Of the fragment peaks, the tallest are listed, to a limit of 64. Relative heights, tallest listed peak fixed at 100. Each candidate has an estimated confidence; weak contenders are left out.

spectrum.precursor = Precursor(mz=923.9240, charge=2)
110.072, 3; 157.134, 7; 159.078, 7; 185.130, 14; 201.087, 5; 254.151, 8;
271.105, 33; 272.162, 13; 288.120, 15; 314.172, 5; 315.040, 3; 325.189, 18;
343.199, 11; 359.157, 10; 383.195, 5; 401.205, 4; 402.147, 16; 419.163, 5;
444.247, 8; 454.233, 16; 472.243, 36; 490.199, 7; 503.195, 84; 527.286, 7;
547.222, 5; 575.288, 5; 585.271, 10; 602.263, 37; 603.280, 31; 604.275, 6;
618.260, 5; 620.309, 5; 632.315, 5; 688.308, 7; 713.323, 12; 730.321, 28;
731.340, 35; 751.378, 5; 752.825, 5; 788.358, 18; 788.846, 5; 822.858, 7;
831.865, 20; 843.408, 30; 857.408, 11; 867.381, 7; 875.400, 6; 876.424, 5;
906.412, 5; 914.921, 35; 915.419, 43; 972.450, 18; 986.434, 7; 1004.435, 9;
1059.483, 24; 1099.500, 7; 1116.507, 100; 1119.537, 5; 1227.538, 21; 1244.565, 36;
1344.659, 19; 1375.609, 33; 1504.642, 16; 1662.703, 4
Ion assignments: y2 +HD = 271.105, y3 +M = 402.147, y4 +T = 503.195, y5 +V = 602.263, y6 +Q = 730.321, y7 +L = 843.408, y8 +E = 972.450, y9 +S = 1059.483, y10 +G = 1116.507, y11 +Q = 1244.565, y12 +M = 1375.609, y12++ = 688.308, y13 +E = 1504.642, y13++ = 752.825, y15 +SA = 1662.703, y15++ = 831.865, y16++ +A = 867.381, b2 +LA = 185.130, b3 +S = 272.162, b4 +A = 343.199, b5 +E = 472.243, b6 +M = 603.280, b7 +Q = 731.340, b8 +G = 788.358, b9 +S = 875.400, b10 +E = 1004.435, b13 +LQV = 1344.659, b16++ +TMH = 857.408, y11-NH3 = 1227.538, y15-H2O++ = 822.858, b3-H2O = 254.151, b4-H2O = 325.189, b5-H2O = 454.233, b6-H2O = 585.271, b10-H2O = 986.434, a2 = 157.134, a5 = 444.247, a6 = 575.288, precursor-H2O++ = 914.921, precursor-NH3++ = 915.419, int AS = 159.078, int AE = 201.087, int SAE = 288.120, int ASAE = 359.157, int SAEM = 419.163, immonium H = 110.072
Matches:
#1 LASAEMQGSELQVTMHD (99%)
Mods: none
Calculated monoisotopic mass: 1845.8237 Da
Error: +5.3 ppm
Precursor neutral mass: 1845.833 Da
Order not shown by the fragments: none

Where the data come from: The specimen is from Homo sapiens. Fragmentation method: HCD.